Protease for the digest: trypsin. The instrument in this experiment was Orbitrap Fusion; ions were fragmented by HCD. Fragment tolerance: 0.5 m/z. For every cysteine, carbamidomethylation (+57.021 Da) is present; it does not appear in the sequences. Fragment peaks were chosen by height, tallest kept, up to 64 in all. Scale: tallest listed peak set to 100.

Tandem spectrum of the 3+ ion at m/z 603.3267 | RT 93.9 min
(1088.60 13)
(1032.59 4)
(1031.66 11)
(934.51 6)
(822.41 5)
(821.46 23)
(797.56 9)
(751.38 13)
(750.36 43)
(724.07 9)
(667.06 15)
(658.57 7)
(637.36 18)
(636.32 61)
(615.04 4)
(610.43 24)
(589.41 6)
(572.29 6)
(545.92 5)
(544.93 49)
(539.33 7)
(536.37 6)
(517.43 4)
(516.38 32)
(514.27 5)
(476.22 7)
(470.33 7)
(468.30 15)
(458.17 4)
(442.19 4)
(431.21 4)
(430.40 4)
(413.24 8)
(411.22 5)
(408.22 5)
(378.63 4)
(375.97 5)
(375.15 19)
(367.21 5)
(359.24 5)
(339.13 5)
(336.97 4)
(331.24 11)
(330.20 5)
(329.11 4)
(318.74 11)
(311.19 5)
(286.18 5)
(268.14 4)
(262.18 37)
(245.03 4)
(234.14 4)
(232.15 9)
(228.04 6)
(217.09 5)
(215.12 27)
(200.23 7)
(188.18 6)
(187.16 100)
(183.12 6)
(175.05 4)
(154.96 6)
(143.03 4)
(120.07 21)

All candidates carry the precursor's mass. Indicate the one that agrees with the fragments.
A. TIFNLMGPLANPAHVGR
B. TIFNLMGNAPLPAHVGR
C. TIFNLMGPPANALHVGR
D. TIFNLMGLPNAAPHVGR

A.

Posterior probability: 99%
Ions assigned:
immonium F 120.07
y1 175.05
a2 187.16
b2 215.12
y2 232.15
y6^2 318.74
y3 331.24
y8^2 411.22
y4 468.30
b4 476.22
y10^2 516.38
y5 539.33
y11^2 544.93
b5-NH3 572.29
b5 589.41
y12^2 610.43
y6 636.32
y6 isotope 637.36
y13^2 667.06
y14^2 724.07
y7 750.36
y7 isotope 751.38
y15^2 797.56
y8 821.46
y8 isotope 822.41
y9 934.51
y10 1031.66
y10 isotope 1032.59
y11 1088.60